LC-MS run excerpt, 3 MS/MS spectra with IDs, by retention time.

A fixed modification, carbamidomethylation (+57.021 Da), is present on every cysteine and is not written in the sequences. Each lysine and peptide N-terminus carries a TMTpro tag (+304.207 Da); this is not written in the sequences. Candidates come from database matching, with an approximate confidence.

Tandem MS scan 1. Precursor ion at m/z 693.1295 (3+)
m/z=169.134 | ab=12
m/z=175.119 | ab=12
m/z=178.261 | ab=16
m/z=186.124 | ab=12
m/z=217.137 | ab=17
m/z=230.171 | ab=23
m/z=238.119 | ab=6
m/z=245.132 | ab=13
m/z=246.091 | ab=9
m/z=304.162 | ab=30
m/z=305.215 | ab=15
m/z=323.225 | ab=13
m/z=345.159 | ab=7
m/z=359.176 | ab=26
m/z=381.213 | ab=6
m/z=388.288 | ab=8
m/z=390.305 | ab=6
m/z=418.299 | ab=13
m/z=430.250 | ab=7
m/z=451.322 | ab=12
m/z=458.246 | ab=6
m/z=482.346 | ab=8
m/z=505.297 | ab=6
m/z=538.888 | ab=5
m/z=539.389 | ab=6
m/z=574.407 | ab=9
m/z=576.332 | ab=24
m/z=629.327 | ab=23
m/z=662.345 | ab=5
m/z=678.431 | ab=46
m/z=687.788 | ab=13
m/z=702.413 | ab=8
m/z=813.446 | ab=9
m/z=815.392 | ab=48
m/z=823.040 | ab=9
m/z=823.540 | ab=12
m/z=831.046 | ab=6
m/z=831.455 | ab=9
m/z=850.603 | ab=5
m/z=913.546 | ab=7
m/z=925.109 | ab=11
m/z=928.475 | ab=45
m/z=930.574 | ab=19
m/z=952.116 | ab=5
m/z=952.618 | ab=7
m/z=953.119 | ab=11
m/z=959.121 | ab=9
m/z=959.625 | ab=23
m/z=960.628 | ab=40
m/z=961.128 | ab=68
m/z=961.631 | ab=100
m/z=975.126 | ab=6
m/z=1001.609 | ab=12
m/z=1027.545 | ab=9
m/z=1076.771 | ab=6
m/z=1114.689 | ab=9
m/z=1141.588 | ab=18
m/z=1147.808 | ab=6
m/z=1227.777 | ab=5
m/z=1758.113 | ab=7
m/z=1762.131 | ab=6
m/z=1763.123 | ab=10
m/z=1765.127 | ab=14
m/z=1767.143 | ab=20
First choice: IKIIAPPERK
Match confidence: high, 90%
Chemical formula: C78[13C]21H172N18[15N]6O22
Error: +3.0 ppm
Bond coverage: 6 of 9
Fragment ions: 305.215 -> intact tag | 390.305 -> a1 | 418.299 -> b1 | 451.322 -> y1 | 482.346 -> b3++ | 538.888 -> b4++ | 539.389 -> b4++ isotope | 574.407 -> b5++ | 850.603 -> b2 | 913.546 -> y5-NH3 | 930.574 -> y5 | 1001.609 -> y6 | 1076.771 -> b4 | 1114.689 -> y7 | 1147.808 -> b5 | 1227.777 -> y8

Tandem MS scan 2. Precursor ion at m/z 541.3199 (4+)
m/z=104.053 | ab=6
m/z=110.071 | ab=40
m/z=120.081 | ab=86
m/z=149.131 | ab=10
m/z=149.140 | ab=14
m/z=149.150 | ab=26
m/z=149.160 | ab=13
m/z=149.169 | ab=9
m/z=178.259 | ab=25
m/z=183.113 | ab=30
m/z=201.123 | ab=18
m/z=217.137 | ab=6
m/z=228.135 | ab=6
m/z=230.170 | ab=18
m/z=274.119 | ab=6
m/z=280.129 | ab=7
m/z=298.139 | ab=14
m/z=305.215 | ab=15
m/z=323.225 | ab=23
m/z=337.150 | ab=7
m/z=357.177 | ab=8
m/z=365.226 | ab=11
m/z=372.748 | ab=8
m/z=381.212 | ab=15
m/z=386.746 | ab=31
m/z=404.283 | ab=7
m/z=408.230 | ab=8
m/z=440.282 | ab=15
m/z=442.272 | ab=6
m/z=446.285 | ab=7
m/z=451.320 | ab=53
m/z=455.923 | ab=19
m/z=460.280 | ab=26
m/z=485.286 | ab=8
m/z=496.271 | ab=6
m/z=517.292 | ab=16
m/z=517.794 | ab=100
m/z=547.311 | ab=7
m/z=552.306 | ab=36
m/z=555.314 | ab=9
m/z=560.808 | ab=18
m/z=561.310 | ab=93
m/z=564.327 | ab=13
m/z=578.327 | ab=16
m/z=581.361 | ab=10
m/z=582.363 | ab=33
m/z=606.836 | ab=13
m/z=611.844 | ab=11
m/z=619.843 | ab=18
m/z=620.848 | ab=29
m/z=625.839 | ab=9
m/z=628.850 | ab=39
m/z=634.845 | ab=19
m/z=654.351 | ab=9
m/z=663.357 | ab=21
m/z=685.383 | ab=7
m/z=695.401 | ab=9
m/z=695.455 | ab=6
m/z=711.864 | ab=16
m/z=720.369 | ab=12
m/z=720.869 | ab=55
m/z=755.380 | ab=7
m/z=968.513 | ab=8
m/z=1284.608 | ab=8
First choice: LYSPSQIGAFVLMK
Match confidence: high, 90%
Chemical formula: C89[13C]14H166N18[15N]4O25S
Error: +1.8 ppm
Bond coverage: 4 of 13
Fragment ions: 104.053 -> imm(M) | 120.081 -> imm(F) | 305.215 -> intact tag | 451.320 -> y1 | 581.361 -> b2 | 582.363 -> y2 | 695.455 -> y3

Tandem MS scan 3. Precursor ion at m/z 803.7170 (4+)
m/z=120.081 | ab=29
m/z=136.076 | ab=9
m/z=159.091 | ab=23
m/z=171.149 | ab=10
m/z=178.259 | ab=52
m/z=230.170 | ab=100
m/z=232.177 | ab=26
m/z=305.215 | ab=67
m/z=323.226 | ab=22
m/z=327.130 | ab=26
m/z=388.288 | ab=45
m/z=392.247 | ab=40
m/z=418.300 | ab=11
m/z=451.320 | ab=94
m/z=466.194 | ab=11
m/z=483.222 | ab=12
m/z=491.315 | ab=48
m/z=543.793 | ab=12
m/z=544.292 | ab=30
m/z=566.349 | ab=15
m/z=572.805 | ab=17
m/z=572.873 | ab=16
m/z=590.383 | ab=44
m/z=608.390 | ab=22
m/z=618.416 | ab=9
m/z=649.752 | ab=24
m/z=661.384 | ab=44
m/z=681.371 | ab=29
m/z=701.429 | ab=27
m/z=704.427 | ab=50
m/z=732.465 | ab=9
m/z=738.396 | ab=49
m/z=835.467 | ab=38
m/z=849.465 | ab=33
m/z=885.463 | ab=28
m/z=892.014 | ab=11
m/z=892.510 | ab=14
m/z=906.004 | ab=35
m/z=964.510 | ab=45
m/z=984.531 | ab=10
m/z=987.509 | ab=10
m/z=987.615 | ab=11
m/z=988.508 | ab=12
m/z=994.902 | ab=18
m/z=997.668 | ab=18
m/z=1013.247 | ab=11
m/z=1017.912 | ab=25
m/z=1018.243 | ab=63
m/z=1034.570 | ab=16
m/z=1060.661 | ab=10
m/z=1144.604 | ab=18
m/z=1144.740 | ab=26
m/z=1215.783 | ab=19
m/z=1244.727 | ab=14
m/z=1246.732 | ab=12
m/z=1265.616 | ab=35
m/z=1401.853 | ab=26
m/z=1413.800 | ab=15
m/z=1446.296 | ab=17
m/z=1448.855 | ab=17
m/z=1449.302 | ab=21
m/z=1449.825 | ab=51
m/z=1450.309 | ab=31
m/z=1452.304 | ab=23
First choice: SVVNMEWDKIWAFNKK
Match confidence: very high, 99%
Chemical formula: C125[13C]28H239N27[15N]8O36S
Error: +0.6 ppm
Bond coverage: 13 of 15
Fragment ions: 120.081 -> imm(F) | 159.091 -> imm(W) | 305.215 -> intact tag | 392.247 -> b1 | 451.320 -> y1 | 491.315 -> b2 | 572.873 -> y4++ | 590.383 -> b3 | 608.390 -> y5++ | 649.752 -> y8+++ | 701.429 -> y6++ | 704.427 -> b4 | 835.467 -> b5 | 849.465 -> b9++ | 906.004 -> b10++ | 964.510 -> b6 | 997.668 -> y3 | 1034.570 -> b12++ | 1144.740 -> y4 | 1215.783 -> y5 | 1265.616 -> b8 | 1401.853 -> y6

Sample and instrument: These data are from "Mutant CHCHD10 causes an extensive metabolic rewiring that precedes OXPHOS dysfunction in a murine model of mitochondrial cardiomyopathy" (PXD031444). Sampled organism(s): Mus musculus. The peptides come from proteins digested with trypsin. Recorded with HCD fragmentation (instrument: Orbitrap Fusion Lumos).